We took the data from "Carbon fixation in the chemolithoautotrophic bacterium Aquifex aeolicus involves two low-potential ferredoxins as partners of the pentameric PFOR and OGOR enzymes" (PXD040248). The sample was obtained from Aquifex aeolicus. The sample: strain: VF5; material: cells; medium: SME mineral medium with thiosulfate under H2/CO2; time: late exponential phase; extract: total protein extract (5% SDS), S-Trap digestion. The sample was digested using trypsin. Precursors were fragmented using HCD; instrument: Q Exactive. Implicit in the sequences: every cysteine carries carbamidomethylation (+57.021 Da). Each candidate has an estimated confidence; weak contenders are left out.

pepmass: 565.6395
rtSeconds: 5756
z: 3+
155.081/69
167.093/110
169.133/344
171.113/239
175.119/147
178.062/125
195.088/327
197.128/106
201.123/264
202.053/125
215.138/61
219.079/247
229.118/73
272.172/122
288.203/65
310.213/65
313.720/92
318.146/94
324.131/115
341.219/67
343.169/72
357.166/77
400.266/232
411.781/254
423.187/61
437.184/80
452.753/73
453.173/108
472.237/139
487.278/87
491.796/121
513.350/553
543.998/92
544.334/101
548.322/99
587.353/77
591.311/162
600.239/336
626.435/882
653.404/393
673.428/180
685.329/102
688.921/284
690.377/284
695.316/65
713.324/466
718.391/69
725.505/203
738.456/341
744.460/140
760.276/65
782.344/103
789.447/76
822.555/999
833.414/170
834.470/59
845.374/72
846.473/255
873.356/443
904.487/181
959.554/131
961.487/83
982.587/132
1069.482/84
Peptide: GHEEFLCPVLIKPR
Confidence: near certain
Molecular formula: C77H123N21O20S
Calculated monoisotopic mass: 1693.8974 Da
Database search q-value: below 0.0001
Protein match: Probable inorganic carbon transporter subunit DabA (dabA, O67026)
Position in protein: 481-494
Organism: Aquifex aeolicus
Residues the ladder does not order: G1-H2
What each peak is:
167.093 → a2
169.133 → internal PV-CO
175.119 → y1
195.088 → b2
197.128 → internal PV
272.172 → y2
310.213 → internal PVL
313.720 → y5++
324.131 → b3
357.166 → b6++
400.266 → y3
411.781 → y7++
437.184 → b7++
453.173 → b4
491.796 → y8++
513.350 → y4
600.239 → b5
626.435 → y5
685.329 → a6
695.316 → b6-H2O
713.324 → b6
725.505 → y6
822.555 → y7
873.356 → b7
982.587 → y8
1069.482 → b9